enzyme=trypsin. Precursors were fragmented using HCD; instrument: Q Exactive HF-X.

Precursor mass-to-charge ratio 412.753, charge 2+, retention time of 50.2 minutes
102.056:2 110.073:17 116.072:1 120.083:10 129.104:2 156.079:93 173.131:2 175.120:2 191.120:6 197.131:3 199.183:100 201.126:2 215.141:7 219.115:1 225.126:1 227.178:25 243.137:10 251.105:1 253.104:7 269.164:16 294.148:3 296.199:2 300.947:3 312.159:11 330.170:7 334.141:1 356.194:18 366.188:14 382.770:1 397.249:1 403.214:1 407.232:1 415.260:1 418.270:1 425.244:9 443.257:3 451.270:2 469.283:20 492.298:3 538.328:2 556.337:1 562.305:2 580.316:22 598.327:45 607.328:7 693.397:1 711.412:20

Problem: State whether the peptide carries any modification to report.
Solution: The answer is no.

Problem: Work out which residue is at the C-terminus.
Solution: H, that is, histidine.

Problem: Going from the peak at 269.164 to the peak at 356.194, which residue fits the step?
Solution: Observed 87.030, residue mass 87.032, matched to serine (S).

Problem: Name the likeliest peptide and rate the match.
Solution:
#1 LLELSIH (99%)

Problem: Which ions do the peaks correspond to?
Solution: 102.056 imm. E, 110.073 imm. H, 156.079 y1, 173.131 int. LS-CO, 199.183 a2, 201.126 int. LS, 215.141 int. LE-CO, 225.126 int. LE-H2O, 227.178 b2, 243.137 int. LE, 269.164 y2, 312.159 int. ELS-H2O, 330.170 int. ELS, 356.194 y3, 443.257 int. LELS, 451.270 y4-H2O, 469.283 y4, 538.328 b5-H2O, 556.337 b5, 580.316 y5-H2O, 598.327 y5, 693.397 y6-H2O, 711.412 y6

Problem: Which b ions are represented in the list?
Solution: b2 and b5.

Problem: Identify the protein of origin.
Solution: Large ribosomal subunit protein uL13 (rplM, A0AB35G044, Leuconostoc gelidum), residues 101 to 107; the same sequence is also encoded elsewhere (other genes: 1).